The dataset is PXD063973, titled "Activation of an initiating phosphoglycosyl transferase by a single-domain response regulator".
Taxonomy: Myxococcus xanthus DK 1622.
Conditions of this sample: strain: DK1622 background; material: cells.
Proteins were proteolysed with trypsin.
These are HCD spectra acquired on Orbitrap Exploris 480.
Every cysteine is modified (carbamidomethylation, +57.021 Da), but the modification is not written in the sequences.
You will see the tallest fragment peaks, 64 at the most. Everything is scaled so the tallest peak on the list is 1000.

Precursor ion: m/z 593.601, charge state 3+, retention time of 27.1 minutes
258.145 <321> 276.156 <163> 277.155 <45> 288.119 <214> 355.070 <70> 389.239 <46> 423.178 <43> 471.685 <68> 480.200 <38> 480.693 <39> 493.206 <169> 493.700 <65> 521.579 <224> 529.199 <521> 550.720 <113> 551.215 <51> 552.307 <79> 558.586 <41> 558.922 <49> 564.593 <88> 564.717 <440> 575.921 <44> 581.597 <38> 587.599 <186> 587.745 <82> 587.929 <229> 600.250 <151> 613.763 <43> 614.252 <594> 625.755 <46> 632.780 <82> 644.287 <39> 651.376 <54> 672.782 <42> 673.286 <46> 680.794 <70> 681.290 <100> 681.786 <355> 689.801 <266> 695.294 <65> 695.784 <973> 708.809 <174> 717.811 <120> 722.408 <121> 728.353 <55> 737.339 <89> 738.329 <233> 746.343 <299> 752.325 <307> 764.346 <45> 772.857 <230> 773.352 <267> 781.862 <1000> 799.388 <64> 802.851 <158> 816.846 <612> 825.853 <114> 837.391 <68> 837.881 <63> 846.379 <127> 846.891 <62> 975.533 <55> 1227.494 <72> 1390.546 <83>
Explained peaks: 258.145 (y2-18), 276.156 (y2), 288.119 (b3), 389.239 (y3), 521.579 (y14^3), 552.307 (y4), 564.593 (y15^3), 587.599 (parent-18^3), 587.929 (parent-17^3), 632.780 (y11^2), 651.376 (y5), 680.794 (y12-18^2), 681.290 (y12-17^2), 689.801 (y12^2), 722.408 (y6), 737.339 (y13-18^2), 746.343 (y13^2), 772.857 (y14-18^2), 773.352 (b8-17), 781.862 (y14^2), 846.379 (y15^2), 1227.494 (b12)
Best candidate: SEALNAFGNDAVYIEK with a calcium ion in place of two protons (+37.947 Da); the site is not settled
Reliability: very likely, 90%
Precursor neutral mass: 1777.781 Da